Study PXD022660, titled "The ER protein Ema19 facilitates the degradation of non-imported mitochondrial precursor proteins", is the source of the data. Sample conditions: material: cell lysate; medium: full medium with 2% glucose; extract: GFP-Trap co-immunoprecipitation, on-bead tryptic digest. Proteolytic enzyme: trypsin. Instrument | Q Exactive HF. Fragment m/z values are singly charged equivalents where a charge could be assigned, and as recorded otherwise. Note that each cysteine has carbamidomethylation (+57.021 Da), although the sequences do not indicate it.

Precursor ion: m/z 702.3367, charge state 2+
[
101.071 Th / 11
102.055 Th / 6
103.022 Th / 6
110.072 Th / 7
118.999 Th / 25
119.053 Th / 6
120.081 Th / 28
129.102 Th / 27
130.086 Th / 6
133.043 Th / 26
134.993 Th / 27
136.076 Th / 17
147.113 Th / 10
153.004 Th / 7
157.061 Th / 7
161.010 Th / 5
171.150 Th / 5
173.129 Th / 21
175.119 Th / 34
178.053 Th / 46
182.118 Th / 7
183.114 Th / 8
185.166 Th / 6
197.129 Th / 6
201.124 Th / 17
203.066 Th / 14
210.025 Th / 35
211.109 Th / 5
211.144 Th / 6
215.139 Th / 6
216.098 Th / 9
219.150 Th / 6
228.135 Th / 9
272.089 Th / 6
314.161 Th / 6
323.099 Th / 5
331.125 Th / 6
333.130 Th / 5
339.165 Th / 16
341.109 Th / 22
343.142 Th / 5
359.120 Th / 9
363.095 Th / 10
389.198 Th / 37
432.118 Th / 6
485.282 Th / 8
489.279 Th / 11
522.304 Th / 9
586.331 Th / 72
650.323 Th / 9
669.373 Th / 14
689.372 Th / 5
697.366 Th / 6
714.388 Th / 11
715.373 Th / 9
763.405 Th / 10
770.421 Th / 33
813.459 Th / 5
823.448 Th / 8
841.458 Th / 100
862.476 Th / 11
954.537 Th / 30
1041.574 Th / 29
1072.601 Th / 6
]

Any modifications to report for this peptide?
None.

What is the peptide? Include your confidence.
1. SDCSIATFSLFR - 99%

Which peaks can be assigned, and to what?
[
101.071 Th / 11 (unassigned)
102.055 Th / 6 (unassigned)
103.022 Th / 6 (unassigned)
110.072 Th / 7 (unassigned)
118.999 Th / 25 (unassigned)
119.053 Th / 6 (unassigned)
120.081 Th / 28 (imm. F)
129.102 Th / 27 (unassigned)
130.086 Th / 6 (unassigned)
133.043 Th / 26 (imm. C(cam))
134.993 Th / 27 (unassigned)
136.076 Th / 17 (unassigned)
147.113 Th / 10 (unassigned)
153.004 Th / 7 (unassigned)
157.061 Th / 7 (unassigned)
161.010 Th / 5 (unassigned)
171.150 Th / 5 (unassigned)
173.129 Th / 21 (unassigned)
175.119 Th / 34 (y1)
178.053 Th / 46 (unassigned)
182.118 Th / 7 (unassigned)
183.114 Th / 8 (unassigned)
185.166 Th / 6 (unassigned)
197.129 Th / 6 (unassigned)
201.124 Th / 17 (unassigned)
203.066 Th / 14 (b2)
210.025 Th / 35 (unassigned)
211.109 Th / 5 (unassigned)
211.144 Th / 6 (unassigned)
215.139 Th / 6 (unassigned)
216.098 Th / 9 (unassigned)
219.150 Th / 6 (unassigned)
228.135 Th / 9 (unassigned)
272.089 Th / 6 (unassigned)
314.161 Th / 6 (unassigned)
323.099 Th / 5 (unassigned)
331.125 Th / 6 (unassigned)
333.130 Th / 5 (unassigned)
339.165 Th / 16 (unassigned)
341.109 Th / 22 (unassigned)
343.142 Th / 5 (unassigned)
359.120 Th / 9 (unassigned)
363.095 Th / 10 (b3)
389.198 Th / 37 (unassigned)
432.118 Th / 6 (b4-18)
485.282 Th / 8 (unassigned)
489.279 Th / 11 (unassigned)
522.304 Th / 9 (y4)
586.331 Th / 72 (unassigned)
650.323 Th / 9 (unassigned)
669.373 Th / 14 (y5)
689.372 Th / 5 (unassigned)
697.366 Th / 6 (unassigned)
714.388 Th / 11 (unassigned)
715.373 Th / 9 (unassigned)
763.405 Th / 10 (unassigned)
770.421 Th / 33 (y6)
813.459 Th / 5 (unassigned)
823.448 Th / 8 (y7-18)
841.458 Th / 100 (y7)
862.476 Th / 11 (unassigned)
954.537 Th / 30 (y8)
1041.574 Th / 29 (y9)
1072.601 Th / 6 (unassigned)
]